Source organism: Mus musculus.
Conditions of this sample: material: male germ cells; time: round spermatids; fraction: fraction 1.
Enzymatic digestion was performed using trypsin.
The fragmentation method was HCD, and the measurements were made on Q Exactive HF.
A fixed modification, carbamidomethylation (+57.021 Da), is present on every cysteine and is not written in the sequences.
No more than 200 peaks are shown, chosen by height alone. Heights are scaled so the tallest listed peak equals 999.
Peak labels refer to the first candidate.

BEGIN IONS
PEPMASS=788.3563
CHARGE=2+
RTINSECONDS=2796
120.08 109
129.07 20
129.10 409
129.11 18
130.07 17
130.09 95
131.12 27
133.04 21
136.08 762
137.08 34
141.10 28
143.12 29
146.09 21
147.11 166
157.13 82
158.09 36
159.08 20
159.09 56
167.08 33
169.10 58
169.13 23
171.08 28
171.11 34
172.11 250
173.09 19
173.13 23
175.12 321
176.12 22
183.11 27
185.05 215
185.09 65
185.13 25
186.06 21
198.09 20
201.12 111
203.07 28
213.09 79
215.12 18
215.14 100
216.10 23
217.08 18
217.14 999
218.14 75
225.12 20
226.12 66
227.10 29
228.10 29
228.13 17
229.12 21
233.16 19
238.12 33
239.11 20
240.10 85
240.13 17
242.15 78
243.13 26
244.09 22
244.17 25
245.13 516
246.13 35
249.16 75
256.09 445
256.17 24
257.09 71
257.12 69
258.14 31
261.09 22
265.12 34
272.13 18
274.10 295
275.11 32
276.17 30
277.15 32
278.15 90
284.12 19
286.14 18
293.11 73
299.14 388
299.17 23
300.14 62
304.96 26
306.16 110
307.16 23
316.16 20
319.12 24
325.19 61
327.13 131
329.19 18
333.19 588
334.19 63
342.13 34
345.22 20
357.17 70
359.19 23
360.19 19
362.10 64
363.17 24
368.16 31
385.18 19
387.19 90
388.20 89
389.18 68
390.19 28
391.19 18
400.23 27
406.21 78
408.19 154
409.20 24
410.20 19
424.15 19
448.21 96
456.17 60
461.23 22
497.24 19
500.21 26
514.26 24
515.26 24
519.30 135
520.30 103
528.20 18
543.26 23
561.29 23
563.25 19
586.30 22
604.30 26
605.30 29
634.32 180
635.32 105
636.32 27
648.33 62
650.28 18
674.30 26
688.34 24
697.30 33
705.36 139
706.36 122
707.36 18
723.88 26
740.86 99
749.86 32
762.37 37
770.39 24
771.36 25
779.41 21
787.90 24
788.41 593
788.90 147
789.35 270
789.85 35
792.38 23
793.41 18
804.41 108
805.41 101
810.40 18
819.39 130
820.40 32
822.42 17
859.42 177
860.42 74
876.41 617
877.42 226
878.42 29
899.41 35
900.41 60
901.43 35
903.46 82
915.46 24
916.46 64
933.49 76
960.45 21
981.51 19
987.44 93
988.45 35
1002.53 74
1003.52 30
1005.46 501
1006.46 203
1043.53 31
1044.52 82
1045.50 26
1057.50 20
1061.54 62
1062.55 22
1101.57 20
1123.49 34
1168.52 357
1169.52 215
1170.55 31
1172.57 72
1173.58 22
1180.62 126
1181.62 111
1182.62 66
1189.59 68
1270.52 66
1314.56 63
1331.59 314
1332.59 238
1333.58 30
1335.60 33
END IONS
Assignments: {"129.11": "imm R", "136.08": "imm Y", "137.08": "imm Y isotope", "158.09": "y1-17", "159.08": "internal GT", "173.13": "internal SL-28", "175.12": "y1", "176.12": "y1 isotope", "183.11": "internal SL-18", "201.12": "internal SL", "217.14": "a2", "218.14": "a2 isotope", "229.12": "internal LD", "244.09": "internal EGG", "245.13": "b2", "246.13": "b2 isotope", "249.16": "internal IY-28", "256.09": "internal DGT-18", "257.09": "internal DGT-18 isotope", "265.12": "internal YE-28", "274.10": "internal DGT", "275.11": "internal DGT isotope", "276.17": "y2", "277.15": "internal IY", "293.11": "internal YE", "299.14": "internal YY-28", "300.14": "internal YY-28 isotope", "316.16": "y3-17", "327.13": "internal YY", "333.19": "y3", "334.19": "y3 isotope", "387.19": "internal LDGT", "408.19": "b3", "409.20": "b3 isotope", "448.21": "y4", "456.17": "internal YYE", "561.29": "y5", "648.33": "y6", "762.37": "y7", "819.39": "y8", "820.40": "y8 isotope", "876.41": "y9", "877.42": "y9 isotope", "878.42": "y9 2nd isotope", "987.44": "y10-18", "988.45": "y10-18 isotope", "1005.46": "y10", "1006.46": "y10 isotope", "1168.52": "y11", "1169.52": "y11 isotope", "1314.56": "y12-17", "1331.59": "y12", "1332.59": "y12 isotope", "1333.58": "y12 2nd isotope"}
Candidates:
#1 MIYYEGGNSLDGTR: almost certain
Modified residues: none | Calculated mass: 1574.7035 Da | Precursor error: -3.5 ppm | Explained intensity: 52% | Protein match: Zinc finger protein 62 (Zfp62, Q8C827) | Species: Mus musculus | Residues whose order the peaks leave open: M1-I2